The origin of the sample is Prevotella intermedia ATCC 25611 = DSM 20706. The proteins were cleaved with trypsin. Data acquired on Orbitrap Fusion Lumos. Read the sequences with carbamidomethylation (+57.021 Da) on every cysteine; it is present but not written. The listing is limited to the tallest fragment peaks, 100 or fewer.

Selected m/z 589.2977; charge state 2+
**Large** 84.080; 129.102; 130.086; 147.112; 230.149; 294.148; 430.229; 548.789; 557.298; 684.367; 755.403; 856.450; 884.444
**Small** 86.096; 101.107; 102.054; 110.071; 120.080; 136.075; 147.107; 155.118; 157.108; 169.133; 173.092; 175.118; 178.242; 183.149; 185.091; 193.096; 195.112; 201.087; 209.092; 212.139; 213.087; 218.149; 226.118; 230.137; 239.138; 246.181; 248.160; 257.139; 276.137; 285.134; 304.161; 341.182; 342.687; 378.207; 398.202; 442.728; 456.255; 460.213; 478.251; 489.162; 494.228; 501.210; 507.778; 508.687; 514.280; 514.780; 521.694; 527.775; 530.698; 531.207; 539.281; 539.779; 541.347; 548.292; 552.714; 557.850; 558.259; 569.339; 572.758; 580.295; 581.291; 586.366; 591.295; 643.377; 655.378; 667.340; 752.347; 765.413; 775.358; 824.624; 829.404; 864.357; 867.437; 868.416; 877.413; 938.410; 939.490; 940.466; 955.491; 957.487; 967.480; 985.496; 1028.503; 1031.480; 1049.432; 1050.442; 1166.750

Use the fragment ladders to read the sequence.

The 2+ precursor at m/z 589.2977 corresponds to a neutral mass of 1176.581 Da.

Start at 19.018 (water plus a proton) and follow the y series from the C-terminus:
y1 147.112: +128.094 = K
y2 294.148: +147.036 = M(+15.99)
y4 494.228: +200.080 = possibly A + E
How far from the last y ion to MH+? 683.36 = an unread stretch

b ladder from the N-terminus, baseline proton = 1.007:
b? 456.255: +455.248 = an unread stretch
b? 569.339: +113.084 = L/I
b? 684.367: +115.028 = D
b? 755.403: +71.036 = A
b? 884.444: +129.041 = E
b? 1031.480: +147.036 = M(+15.99)
MH+ less water exceeds the last b ion by 128.10, corresponding to K

What the steps support is {455.248}LDAEM[Oxidation]K; they leave the rest open. L stands for leucine or isoleucine, which have the same mass.

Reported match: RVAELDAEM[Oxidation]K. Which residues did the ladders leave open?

RVAE weighs 455.249, for the gap of 455.248.
The peptide's calculated mass is 1176.581 Da.

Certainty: firm
Fragment ions: immonium K-NH3 at 84.080, immonium L/I at 86.096, immonium K at 101.107, immonium E at 102.054, y1-H2O at 129.102, y1-NH3 at 130.086, y1 at 147.112, y2-CH4SO at 230.149, y2-H2O at 276.137, y2 at 294.148, b6 2+ at 342.687, b7 2+ at 378.207, y4-CH4SO at 430.229, b8 2+ at 442.728, b4 at 456.255, y4 at 494.228, a5 at 541.347, p-CH4SO 2+ at 557.298, b5 at 569.339, p-H2O 2+ at 580.295, b6-NH3 at 667.340, b6 at 684.367, b7 at 755.403, a8 at 856.450, b8 at 884.444, y9-CH4SO at 957.487, b9-CH4SO at 967.480, b9 at 1031.480